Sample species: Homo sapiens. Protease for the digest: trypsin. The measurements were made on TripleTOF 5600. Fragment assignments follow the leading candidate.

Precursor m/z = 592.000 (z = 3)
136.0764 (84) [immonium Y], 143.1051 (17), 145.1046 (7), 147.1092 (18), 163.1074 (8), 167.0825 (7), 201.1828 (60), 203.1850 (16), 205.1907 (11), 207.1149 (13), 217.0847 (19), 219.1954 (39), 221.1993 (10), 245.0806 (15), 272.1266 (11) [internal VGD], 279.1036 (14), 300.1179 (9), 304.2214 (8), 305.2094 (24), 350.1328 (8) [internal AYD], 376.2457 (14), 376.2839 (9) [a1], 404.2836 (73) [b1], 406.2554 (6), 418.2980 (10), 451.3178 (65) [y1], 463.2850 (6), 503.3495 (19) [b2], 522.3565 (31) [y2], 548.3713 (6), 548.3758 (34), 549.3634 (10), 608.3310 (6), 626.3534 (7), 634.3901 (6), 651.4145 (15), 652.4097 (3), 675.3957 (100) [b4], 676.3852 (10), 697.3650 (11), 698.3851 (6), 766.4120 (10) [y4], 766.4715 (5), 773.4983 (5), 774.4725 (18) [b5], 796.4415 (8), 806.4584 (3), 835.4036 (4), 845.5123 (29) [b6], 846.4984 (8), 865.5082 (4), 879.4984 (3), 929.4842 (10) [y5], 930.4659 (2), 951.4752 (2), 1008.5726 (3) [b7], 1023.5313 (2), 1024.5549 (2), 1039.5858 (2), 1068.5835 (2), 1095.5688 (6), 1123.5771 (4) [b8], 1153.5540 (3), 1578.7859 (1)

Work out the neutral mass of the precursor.
The neutral mass is 1772.978 Da, from (m/z − 1.00728) × 3.

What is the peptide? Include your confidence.
[+304.2054]-VVGDVAYDEAK[+304.2054] (prob. 99%)